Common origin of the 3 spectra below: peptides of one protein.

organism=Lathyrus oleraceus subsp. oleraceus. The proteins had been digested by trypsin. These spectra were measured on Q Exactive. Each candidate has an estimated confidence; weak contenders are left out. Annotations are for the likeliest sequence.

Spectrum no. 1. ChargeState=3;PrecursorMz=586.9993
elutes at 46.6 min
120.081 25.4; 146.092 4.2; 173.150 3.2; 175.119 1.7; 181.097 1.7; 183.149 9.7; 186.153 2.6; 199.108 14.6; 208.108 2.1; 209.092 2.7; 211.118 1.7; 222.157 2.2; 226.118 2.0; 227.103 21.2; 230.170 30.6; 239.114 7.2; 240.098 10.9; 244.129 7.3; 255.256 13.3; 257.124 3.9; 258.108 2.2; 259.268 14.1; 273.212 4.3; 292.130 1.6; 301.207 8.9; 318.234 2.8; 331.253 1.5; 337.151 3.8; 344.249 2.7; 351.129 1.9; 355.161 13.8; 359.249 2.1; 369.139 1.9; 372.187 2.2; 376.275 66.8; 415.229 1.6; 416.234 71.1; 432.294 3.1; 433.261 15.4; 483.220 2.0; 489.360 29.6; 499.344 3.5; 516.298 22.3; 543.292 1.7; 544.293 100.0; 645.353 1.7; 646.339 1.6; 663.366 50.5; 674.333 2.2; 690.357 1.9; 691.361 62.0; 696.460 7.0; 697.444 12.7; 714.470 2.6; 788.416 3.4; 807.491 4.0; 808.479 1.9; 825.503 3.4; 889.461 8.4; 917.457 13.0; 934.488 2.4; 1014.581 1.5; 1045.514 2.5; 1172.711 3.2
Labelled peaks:
- b3, 544.293
- b2, 416.234
- y1, 376.275
- b4, 691.361
- a4, 663.366
- whole tag, 230.170
- y2, 489.360
- imm F, 120.081
- a3, 516.298
- int(PE), 227.103
- int(PE-28), 199.108
- int(PEQ), 355.161
- b6, 917.457
- y4-17, 697.444
- int(EQ-18), 240.098
- b1, 301.207
- a6, 889.461
- y4-18, 696.460
- a1, 273.212
- int(QQ), 257.124
- int(PEQ-18), 337.151
- y5-17, 825.503
- b5, 788.416
- int(PE-18), 209.092
- y4, 714.470
- b7, 1045.514
- int(EQ), 258.108
- b4-17, 674.333
- y1-17, 359.249
- int(QP), 226.118
- int(PEQQ), 483.220
Shortlist: {"[TMT6plex]-ADQFPEQQPIK[TMT6plex]": 0.99}

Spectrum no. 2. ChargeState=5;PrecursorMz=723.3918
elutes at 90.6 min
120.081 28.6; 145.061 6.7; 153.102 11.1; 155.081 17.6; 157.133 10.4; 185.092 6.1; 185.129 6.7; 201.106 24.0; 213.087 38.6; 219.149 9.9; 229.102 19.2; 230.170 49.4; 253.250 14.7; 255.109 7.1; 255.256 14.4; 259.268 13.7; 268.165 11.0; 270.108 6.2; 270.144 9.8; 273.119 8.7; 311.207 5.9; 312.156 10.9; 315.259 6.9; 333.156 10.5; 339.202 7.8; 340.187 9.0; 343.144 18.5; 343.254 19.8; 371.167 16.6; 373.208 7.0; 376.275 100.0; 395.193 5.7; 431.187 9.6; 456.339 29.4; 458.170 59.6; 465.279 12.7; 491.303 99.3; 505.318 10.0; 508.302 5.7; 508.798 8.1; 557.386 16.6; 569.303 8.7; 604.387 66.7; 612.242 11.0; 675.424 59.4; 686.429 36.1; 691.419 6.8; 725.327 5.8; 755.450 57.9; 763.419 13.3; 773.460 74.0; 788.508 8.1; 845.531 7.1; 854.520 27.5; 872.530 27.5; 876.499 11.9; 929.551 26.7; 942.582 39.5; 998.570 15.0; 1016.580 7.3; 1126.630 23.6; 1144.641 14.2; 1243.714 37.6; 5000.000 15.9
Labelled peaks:
- y1, 376.275
- y2, 491.303
- b5, 773.460
- y3, 604.387
- int(PMND), 458.170
- y4, 675.424
- b5-18, 755.450
- whole tag, 230.170
- y7, 942.582
- int(PD), 213.087
- b10, 1243.714
- b4, 686.429
- b2, 456.339
- imm F, 120.081
- b6-18, 854.520
- b6, 872.530
- b7, 929.551
- int(PM-28), 201.106
- b9-18, 1126.630
- b1, 343.254
- int(PM), 229.102
- int(PMN), 343.144
- int(PG), 155.081
- b3, 557.386
- b8-18, 998.570
- b9, 1144.641
- int(PMNDPG), 612.242
- int(PGL), 268.165
- int(PDV), 312.156
- int(GQF), 333.156
- int(LA-28), 157.133
- int(GSQ), 273.119
- y5, 788.508
- int(PGLA), 339.202
- b8, 1016.580
- y6, 845.531
- int(GSQ-18), 255.109
- a1, 315.259
- int(GS), 145.061
- int(LA), 185.129
- int(DPG), 270.108
- int(PD-28), 185.092
Shortlist: {"[TMT6plex]-LITESVGSQVVGQFVEPDVPMNDPGLALDK[TMT6plex]": 0.99}

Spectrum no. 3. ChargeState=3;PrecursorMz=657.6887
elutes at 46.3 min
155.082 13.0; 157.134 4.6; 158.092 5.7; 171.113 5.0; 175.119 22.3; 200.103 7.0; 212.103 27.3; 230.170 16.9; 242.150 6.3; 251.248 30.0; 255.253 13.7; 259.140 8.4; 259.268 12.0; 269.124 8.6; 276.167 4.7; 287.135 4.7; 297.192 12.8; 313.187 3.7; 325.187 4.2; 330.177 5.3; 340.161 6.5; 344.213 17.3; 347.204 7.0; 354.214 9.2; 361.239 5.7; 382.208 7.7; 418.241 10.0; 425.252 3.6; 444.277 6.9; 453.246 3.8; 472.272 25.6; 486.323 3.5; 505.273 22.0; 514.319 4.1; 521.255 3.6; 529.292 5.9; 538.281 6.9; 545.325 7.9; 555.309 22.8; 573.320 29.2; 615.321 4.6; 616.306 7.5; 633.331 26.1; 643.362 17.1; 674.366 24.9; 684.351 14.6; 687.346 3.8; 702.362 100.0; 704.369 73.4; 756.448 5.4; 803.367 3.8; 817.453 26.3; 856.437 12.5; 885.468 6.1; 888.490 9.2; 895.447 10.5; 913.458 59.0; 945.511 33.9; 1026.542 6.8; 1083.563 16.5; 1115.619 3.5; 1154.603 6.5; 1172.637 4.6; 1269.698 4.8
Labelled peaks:
- b4, 702.362
- y7, 704.369
- b7, 913.458
- y10, 945.511
- b3, 573.320
- int(PGG), 212.103
- y8, 817.453
- y6, 633.331
- b2, 472.272
- a4, 674.366
- b3-18, 555.309
- y1, 175.119
- y5, 505.273
- b1, 344.213
- whole tag, 230.170
- b9, 1083.563
- b4-18, 684.351
- int(PG), 155.082
- b6, 856.437
- b7-18, 895.447
- y4, 418.241
- y9, 888.490
- int(AQS-18), 269.124
- y2-17, 259.140
- a3, 545.325
- int(PGGLG), 382.208
- y6-17, 616.306
- int(AQ), 200.103
- y3, 347.204
- a2, 444.277
- b8, 1026.542
- b10, 1154.603
- int(LGA), 242.150
- a7, 885.468
- y1-17, 158.092
- y3-17, 330.177
- int(GL), 171.113
- y14, 1269.698
- int(AQS), 287.135
- y2, 276.167
- y13, 1172.637
- y6-18, 615.321
- int(PGGL), 325.187
- y7-17, 687.346
- int(PGGLGA), 453.246
- int(IAQ), 313.187
- y12, 1115.619
Shortlist: {"[TMT6plex]-NQTEPGGLGAIAQSAATR": 0.99}

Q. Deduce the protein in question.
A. SMP domain-containing protein (KIW84_061670, A0A9D4W6B4, Pisum sativum).

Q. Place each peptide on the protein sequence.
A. ADQFPEQQPIK (11-21), LITESVGSQVVGQFVEPDVPMNDPGLALDK (104-133), NQTEPGGLGAIAQSAATR (174-191).

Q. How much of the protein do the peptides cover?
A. Out of 265 residues, 59; that is 22%.